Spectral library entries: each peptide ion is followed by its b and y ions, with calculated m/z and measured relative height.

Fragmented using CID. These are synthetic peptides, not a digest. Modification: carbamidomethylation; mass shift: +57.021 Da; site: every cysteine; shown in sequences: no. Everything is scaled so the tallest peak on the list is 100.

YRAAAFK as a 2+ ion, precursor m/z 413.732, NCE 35
147.113, 18.0 "y1"
231.627, 2.0 "b4²⁺"
254.150, 2.0 "y5²⁺"
294.181, 13.0 "y2"
320.172, 4.0 "b2"
332.200, 2.0 "y6²⁺"
340.679, 3.0 "b6²⁺"
365.218, 5.0 "y3"
391.209, 6.0 "b3"
436.255, 2.0 "y4"
462.246, 6.0 "b4"
507.293, 7.0 "y5"
533.283, 40.0 "b5"
663.394, 3.0 "y6"
680.352, 100.0 "b6"

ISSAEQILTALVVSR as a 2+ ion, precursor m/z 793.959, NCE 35
262.151, 14.0 "y2"
359.193, 3.0 "b4"
361.219, 39.0 "y3"
460.288, 55.0 "y4"
488.235, 5.0 "b5"
573.372, 47.0 "y5"
616.294, 17.0 "b6"
644.409, 53.0 "y6"
693.901, 10.0 "y13²⁺"
729.378, 44.0 "b7"
737.417, 6.0 "y14²⁺"
745.457, 75.0 "y7"
842.462, 27.0 "b8"
858.541, 100.0 "y8"
943.509, 9.0 "b9"
971.625, 37.0 "y9"
1014.547, 21.0 "b10"
1099.683, 29.0 "y10"
1127.631, 27.0 "b11"
1226.699, 28.0 "b12"
1228.726, 15.0 "y11"
1299.763, 4.0 "y12"
1325.767, 19.0 "b13"
1386.795, 3.0 "y13"
1412.800, 4.0 "b14"

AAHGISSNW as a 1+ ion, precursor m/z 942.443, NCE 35
280.140, 3.0 "b3"
319.140, 2.0 "y2"
337.162, 10.0 "b4"
406.172, 3.0 "y3"
450.246, 42.0 "b5"
493.204, 2.0 "y4"
537.278, 15.0 "b6"
606.288, 16.0 "y5"
624.310, 15.0 "b7"
663.310, 12.0 "y6"
738.353, 52.0 "b8"
800.369, 100.0 "y7"
871.406, 3.0 "y8"

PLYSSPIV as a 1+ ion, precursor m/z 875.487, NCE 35
328.223, 25.9 "y3"
374.207, 31.5 "b3"
415.255, 20.2 "y4"
461.239, 13.5 "b4"
502.287, 19.1 "y5"
548.271, 100.0 "b5"
645.324, 19.1 "b6"
665.350, 22.5 "y6"
758.408, 75.3 "b7"
778.435, 3.4 "y7"

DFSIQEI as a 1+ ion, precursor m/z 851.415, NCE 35
350.135, 4.0 "b3"
389.203, 22.0 "y3"
463.219, 8.0 "b4"
502.287, 6.0 "y4"
589.319, 10.0 "y5"
591.277, 22.0 "b5"
720.320, 100.0 "b6"
736.388, 7.0 "y6"

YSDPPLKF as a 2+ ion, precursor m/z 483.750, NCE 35
166.086, 28.3 "y1"
251.103, 22.8 "b2"
252.663, 2.2 "y4²⁺"
294.181, 14.1 "y2"
301.189, 2.2 "y5²⁺"
358.703, 5.4 "y6²⁺"
366.130, 37.0 "b3"
401.211, 37.0 "b7²⁺"
402.219, 3.3 "y7²⁺"
407.265, 2.2 "y3"
463.182, 7.6 "b4"
504.318, 8.7 "y4"
560.235, 2.2 "b5"
601.371, 100.0 "y5"
673.319, 20.7 "b6"
716.398, 45.7 "y6"
801.414, 43.5 "b7"
803.430, 12.0 "y7"

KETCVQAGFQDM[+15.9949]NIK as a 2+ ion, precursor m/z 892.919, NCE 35
521.275, 45.5 "y4"
618.292, 36.4 "b5"
636.302, 18.2 "y5"
746.350, 45.5 "b6"
764.361, 45.5 "y6"
817.387, 54.5 "b7"
819.866, 45.5 "b14²⁺"
874.409, 27.3 "b8"
911.429, 18.2 "y7"
968.451, 100.0 "y8"
1021.477, 36.4 "b9"
1039.488, 90.9 "y9"
1149.536, 36.4 "b10"
1167.546, 54.5 "y10"
1264.563, 81.8 "b11"
1266.615, 36.4 "y11"
1426.645, 9.1 "y12"
1527.693, 18.2 "y13"

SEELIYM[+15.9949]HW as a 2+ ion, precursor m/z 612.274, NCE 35
205.097, 8.0 "y1"
217.082, 12.0 "b2"
342.156, 10.0 "y2"
346.124, 15.0 "b3"
383.173, 2.0 "y5²⁺"
439.715, 2.0 "y6²⁺"
459.209, 34.0 "b4"
489.191, 19.0 "y3"
504.236, 12.0 "y7²⁺"
510.229, 16.0 "b8²⁺"
568.758, 4.0 "y8²⁺"
572.293, 51.0 "b5"
652.255, 100.0 "y4"
735.356, 11.0 "b6"
765.339, 38.0 "y5"
878.423, 20.0 "y6"
882.391, 4.0 "b7"
1007.466, 15.0 "y7"
1019.450, 9.0 "b8"

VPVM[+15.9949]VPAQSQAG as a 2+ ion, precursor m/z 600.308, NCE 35
362.167, 9.1 "y4"
490.226, 4.5 "y5"
542.301, 100.0 "b5"
561.263, 4.5 "y6"
658.315, 54.6 "y7"
710.391, 9.1 "b7"
838.449, 40.9 "b8"
904.419, 9.1 "y9"
925.481, 9.1 "b9"
1053.540, 13.6 "b10"